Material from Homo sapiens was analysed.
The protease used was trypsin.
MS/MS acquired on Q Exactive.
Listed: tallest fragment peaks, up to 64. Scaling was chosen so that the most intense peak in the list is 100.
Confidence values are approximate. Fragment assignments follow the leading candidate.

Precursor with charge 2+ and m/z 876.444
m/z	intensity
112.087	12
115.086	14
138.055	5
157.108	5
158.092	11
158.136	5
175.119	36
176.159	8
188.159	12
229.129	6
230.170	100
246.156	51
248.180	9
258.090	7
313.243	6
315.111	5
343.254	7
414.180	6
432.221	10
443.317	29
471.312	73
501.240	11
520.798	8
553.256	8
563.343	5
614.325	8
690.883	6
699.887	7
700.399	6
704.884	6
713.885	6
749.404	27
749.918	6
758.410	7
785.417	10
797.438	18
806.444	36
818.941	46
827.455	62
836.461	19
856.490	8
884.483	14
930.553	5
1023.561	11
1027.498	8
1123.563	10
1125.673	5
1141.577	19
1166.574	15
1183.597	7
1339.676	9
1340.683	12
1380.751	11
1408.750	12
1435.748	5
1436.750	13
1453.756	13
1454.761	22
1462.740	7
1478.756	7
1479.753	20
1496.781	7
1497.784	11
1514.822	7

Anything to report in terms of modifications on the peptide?
Yes; acetylation on the N-terminus, a TMT 6/10/11-plex tag on K2, carbamidomethylation on C4 and phosphorylation on S9.

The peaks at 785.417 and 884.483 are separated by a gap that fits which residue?
Difference 99.066, in line with valine (V) (residue mass 99.068).

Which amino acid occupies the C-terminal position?
R, arginine.

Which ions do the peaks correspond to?
Imm-R-NH3 112.087, y1-H2O+ 157.108, y1-NH3+ 158.092, y1+ 175.119, y2-NH3+ 229.129, intact tag 230.170, y2+ 246.156, int. PC(cam)G 315.111, int. PC(cam)GV 414.180, y4+ 432.221, a2+ 443.317, b2+ 471.312, y5-H3PO4+ 501.240, b7++ 520.798, y6-H3PO4+ 614.325, b11-H3PO4++ 704.884, b5+ 785.417, p-H3PO4++ 827.455, a6+ 856.490, b6+ 884.483, b7-NH3+ 1023.561, y11-H3PO4+ 1183.597, b11-H3PO4+ 1408.750

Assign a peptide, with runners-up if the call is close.
(ac)-AK(tmt)PC(cam)GVRLS(ph)GEAR (prob. 0.99)